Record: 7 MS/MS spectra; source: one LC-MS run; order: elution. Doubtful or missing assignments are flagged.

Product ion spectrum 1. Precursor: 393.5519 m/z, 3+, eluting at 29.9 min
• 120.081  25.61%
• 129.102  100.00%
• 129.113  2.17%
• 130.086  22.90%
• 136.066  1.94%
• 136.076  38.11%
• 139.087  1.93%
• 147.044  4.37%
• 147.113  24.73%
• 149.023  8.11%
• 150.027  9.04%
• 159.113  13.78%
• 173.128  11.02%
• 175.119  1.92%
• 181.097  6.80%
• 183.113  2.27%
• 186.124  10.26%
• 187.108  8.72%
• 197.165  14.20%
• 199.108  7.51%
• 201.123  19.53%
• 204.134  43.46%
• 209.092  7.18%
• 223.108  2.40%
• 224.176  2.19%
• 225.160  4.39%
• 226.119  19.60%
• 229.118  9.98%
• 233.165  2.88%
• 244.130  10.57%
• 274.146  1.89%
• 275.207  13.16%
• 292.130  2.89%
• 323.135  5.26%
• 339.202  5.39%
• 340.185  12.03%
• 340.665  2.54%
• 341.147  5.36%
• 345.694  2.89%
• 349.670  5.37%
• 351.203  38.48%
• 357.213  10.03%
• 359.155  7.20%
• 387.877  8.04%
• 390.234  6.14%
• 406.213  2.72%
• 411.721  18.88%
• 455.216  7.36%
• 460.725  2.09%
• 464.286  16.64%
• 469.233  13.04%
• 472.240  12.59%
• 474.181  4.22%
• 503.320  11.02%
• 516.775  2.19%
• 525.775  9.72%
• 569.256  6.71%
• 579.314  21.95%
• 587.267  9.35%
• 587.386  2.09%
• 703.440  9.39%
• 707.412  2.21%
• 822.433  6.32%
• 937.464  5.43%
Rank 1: KLDN(deam)KDLFGK
P(correct): 99%
Alternatives: nothing close
Annotated peaks: 147.11 = y1; 204.13 = y2; 351.20 = y3; 464.29 = y4; 579.31 = y5; 707.41 = y6; 822.43 = y7; 411.72 = y7++; 937.46 = y8; 469.23 = y8++; 525.78 = y9++; 357.21 = b3; 472.24 = b4; 516.78 = b9++; 129.10 = y1-H2O; 130.09 = y1-NH3; 186.12 = y2-H2O; 187.11 = y2-NH3; 345.69 = y6-NH3++; 460.73 = y8-NH3++; 224.18 = b2-H2O; 225.16 = b2-NH3; 339.20 = b3-H2O; 340.19 = b3-NH3; 455.22 = b4-NH3; 349.67 = b6-NH3++; 406.21 = b7-NH3++; 387.88 = precursor-NH3+++; 201.12 = internal LD-CO; 229.12 = internal LD; 244.13 = internal N(deam)K; 359.16 = internal DN(deam)K; 474.18 = internal DN(deam)KD; 120.08 = imm F

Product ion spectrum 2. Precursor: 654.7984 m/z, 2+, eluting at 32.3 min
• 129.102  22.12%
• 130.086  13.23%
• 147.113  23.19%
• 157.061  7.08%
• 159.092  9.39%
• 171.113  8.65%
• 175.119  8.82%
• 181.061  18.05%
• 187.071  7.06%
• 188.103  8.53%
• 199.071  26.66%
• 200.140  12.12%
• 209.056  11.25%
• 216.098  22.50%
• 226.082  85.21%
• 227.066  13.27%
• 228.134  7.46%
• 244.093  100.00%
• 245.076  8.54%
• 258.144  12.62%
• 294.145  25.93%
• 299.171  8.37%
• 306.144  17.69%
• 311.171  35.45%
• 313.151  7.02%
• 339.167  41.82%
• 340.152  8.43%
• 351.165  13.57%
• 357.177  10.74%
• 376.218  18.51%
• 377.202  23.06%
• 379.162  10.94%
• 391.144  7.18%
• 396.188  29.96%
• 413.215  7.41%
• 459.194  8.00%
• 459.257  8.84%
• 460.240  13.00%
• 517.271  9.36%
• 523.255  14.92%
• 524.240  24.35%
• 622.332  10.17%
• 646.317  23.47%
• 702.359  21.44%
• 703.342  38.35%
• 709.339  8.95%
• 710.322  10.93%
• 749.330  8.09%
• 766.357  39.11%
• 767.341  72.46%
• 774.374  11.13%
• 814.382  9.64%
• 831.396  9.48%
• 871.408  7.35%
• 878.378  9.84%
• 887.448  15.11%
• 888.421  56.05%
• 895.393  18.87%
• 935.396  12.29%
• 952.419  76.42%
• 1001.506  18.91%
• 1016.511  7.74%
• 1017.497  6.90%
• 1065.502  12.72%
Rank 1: ENLGQGWM(ox)TQ(deam)K
P(correct): 80%
Alternatives: ENLGQ(deam)GWM(ox)TQK, 10%
The site of the modification is ambiguous.
Annotated peaks (top candidate): 147.11 = y1; 377.20 = y3; 524.24 = y4; 710.32 = y5; 767.34 = y6; 895.39 = y7; 952.42 = y8; 1065.50 = y9; 244.09 = b2; 357.18 = b3; 129.10 = y1-H2O; 130.09 = y1-NH3; 258.14 = y2-H2O; 460.24 = y4-CH4SO; 646.32 = y5-CH4SO; 703.34 = y6-CH4SO; 749.33 = y6-H2O; 831.40 = y7-CH4SO; 878.38 = y7-NH3; 888.42 = y8-CH4SO; 935.40 = y8-NH3; 1001.51 = y9-CH4SO; 226.08 = b2-H2O; 227.07 = b2-NH3; 339.17 = b3-H2O; 340.15 = b3-NH3; 396.19 = b4-H2O; 216.10 = a2; 171.11 = internal LG; 200.14 = internal NL-CO; 228.13 = internal NL; 299.17 = internal LGQ; 391.14 = internal GWM(ox); 413.22 = internal NLGQ; 159.09 = imm W

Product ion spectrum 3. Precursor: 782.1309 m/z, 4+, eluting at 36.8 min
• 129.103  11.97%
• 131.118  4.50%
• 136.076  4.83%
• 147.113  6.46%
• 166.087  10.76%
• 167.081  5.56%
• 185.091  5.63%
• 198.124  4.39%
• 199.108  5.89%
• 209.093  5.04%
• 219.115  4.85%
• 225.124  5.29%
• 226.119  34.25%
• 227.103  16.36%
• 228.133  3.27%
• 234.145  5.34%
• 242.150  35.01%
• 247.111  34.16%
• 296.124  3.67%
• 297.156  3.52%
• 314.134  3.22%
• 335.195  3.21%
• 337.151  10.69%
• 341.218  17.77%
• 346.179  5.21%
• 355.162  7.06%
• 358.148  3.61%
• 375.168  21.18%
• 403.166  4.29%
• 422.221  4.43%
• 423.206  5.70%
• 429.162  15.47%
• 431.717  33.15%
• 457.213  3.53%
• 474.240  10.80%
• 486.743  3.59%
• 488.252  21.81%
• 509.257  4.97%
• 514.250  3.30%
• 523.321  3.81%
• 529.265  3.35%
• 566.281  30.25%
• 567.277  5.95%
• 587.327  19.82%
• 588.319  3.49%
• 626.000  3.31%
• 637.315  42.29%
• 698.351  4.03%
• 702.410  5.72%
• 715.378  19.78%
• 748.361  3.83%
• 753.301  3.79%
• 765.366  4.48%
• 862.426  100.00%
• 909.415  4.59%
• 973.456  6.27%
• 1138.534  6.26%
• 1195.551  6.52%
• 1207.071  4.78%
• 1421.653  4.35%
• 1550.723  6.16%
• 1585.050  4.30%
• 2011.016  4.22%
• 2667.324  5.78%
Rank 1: IQVM(ox)VQPSEDIVRPEN(deam)GPEQPQAGSSTSK
P(correct): 85%
Alternatives: nothing close
Annotated peaks: 147.11 = y1; 234.15 = y2; 335.20 = y3; 422.22 = y4; 509.26 = y5; 566.28 = y6; 637.32 = y7; 765.37 = y8; 862.43 = y9; 431.72 = y9++; 242.15 = b2; 341.22 = b3; 488.25 = b4; 587.33 = b5; 715.38 = b6; 129.10 = y1-H2O; 423.21 = y9-NH3++; 973.46 = y10-NH3; 486.74 = y10-H2O++; 225.12 = b2-NH3; 523.32 = b5-CH4SO; 698.35 = b6-NH3; 167.08 = internal PS-H2O; 185.09 = internal PS; 198.12 = internal QP-CO; 199.11 = internal PE-CO; 209.09 = internal PE-H2O; 219.12 = internal VM(ox)-CO; 226.12 = internal QP; 227.10 = internal PE; 228.13 = internal QV; 247.11 = internal VM(ox); 296.12 = internal PSE-H2O; 297.16 = internal PQA; 314.13 = internal PSE; 337.15 = internal PEQ-H2O; 346.18 = internal VM(ox)V; 355.16 = internal PEQ; 375.17 = internal QVM(ox); 429.16 = internal PSED; 474.24 = internal QVM(ox)V

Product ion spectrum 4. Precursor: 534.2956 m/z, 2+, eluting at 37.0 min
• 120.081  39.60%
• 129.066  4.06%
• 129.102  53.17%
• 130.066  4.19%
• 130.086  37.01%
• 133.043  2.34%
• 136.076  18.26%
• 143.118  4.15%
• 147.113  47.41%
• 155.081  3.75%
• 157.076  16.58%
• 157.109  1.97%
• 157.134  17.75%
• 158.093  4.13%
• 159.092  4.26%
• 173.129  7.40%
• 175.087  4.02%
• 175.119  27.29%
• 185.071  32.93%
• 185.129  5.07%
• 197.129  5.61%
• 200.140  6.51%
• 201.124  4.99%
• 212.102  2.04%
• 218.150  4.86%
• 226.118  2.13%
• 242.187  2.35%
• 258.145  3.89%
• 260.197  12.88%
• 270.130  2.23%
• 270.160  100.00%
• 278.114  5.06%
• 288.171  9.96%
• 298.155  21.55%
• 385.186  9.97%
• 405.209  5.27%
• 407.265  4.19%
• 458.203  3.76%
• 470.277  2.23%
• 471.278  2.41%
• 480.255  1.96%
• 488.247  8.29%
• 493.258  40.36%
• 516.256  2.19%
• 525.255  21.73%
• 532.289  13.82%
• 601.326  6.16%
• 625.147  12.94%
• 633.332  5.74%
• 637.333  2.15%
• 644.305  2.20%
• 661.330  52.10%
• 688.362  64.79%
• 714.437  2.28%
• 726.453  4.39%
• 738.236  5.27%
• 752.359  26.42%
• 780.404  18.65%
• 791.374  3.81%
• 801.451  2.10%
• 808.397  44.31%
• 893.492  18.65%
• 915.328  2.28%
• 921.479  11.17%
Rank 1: RVFQ(deam)EFIK
P(correct): 95%
Alternatives: nothing close
Annotated peaks: 147.11 = y1; 260.20 = y2; 407.27 = y3; 532.29 = b4; 661.33 = b5; 808.40 = b6; 921.48 = b7; 129.10 = y1-H2O; 130.09 = y1-NH3; 242.19 = y2-H2O; 644.31 = b5-NH3; 791.37 = b6-NH3; 633.33 = a5; 780.40 = a6; 893.49 = a7; 120.08 = imm F

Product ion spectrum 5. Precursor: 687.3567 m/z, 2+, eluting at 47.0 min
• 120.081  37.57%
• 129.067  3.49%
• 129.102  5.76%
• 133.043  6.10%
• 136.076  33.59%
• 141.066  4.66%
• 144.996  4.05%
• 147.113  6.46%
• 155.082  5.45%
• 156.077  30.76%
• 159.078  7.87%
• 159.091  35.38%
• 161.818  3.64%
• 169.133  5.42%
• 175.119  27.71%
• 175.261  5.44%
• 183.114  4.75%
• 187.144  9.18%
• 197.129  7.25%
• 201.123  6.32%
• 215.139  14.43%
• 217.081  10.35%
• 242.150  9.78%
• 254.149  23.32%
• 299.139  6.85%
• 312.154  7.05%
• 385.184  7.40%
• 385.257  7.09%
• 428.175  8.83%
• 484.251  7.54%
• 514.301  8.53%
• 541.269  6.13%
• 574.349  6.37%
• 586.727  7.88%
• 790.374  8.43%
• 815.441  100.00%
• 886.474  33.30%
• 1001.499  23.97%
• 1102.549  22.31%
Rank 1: no reliable match

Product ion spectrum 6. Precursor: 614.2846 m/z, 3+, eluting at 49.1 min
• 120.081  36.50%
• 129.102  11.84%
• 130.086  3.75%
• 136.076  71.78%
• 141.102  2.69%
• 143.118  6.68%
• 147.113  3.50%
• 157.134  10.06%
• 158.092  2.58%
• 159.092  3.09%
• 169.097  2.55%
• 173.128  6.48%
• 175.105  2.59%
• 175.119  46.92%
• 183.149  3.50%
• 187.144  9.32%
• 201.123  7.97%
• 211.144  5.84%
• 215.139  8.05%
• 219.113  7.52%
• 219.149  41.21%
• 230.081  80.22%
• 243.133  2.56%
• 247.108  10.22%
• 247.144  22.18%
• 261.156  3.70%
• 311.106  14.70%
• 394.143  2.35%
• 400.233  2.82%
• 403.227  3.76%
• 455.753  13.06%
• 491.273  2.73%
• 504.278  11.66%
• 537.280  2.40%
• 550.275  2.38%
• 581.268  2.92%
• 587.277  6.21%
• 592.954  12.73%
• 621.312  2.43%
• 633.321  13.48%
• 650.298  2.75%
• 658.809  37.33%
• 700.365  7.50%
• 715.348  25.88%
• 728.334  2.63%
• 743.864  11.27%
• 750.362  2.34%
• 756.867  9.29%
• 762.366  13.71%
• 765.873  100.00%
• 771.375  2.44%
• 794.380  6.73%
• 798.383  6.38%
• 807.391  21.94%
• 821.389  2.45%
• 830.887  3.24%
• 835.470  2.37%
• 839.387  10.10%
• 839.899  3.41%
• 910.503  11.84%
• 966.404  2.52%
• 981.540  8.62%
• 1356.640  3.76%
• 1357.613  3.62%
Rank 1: no peptide assigned

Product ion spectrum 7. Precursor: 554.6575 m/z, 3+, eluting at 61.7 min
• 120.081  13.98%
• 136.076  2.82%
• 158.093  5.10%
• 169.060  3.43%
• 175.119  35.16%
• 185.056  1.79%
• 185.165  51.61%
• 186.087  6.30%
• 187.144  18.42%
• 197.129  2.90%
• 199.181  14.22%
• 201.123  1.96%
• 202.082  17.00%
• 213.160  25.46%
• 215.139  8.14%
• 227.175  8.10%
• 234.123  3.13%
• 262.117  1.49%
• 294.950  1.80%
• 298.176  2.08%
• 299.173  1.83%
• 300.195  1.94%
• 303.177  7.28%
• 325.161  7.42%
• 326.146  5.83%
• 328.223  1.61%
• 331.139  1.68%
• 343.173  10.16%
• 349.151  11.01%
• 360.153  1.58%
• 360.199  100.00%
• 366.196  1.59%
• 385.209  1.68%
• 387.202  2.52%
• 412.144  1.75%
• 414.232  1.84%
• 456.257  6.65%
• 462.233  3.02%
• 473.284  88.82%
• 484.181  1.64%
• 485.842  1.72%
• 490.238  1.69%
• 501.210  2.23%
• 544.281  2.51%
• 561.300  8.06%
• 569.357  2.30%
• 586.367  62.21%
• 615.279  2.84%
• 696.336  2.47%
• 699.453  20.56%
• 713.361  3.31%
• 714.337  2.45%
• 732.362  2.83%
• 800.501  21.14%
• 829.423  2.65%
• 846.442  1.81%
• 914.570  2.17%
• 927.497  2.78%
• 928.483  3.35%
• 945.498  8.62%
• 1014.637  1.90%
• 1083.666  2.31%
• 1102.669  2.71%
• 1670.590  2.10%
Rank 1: VLSNFSTLTLLLGQR
P(correct): 99%
Alternatives: nothing close
Annotated peaks: 175.12 = y1; 303.18 = y2; 360.20 = y3; 473.28 = y4; 586.37 = y5; 699.45 = y6; 800.50 = y7; 1014.64 = y9; 213.16 = b2; 300.20 = b3; 414.23 = b4; 561.30 = b5; 158.09 = y1-NH3; 343.17 = y3-NH3; 456.26 = y4-NH3; 1083.67 = y10-H2O; 544.28 = b5-NH3; 732.36 = b7-NH3; 945.50 = b9-H2O; 185.17 = a2; 186.09 = internal GQ; 187.14 = internal TL-CO; 197.13 = internal TL-H2O; 199.18 = internal LL-CO; 201.12 = internal LS; 202.08 = internal SN; 215.14 = internal TL; 227.18 = internal LL; 234.12 = internal NF-CO; 262.12 = internal NF; 299.17 = internal LGQ; 328.22 = internal LTL; 331.14 = internal SNF-H2O; 349.15 = internal SNF; 462.23 = internal LSNF; 120.08 = imm F

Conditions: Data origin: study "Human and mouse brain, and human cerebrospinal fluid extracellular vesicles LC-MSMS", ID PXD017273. The study's record names Homo sapiens and Mus musculus. The study develops and quality-controls protocols for separating extracellular vesicles from human and mouse brain tissue and from human cerebrospinal fluid, characterising them biophysically and by proteomics. This deposited run covers the proteome of extracellular vesicles isolated from human cerebrospinal fluid. The sample: material: cerebrospinal fluid extracellular vesicles; extract: phosphatidylserine affinity capture (MagCapture), in-gel digestion. The enzyme used for digestion was trypsin. Fragmentation: HCD; instrument: Q Exactive HF.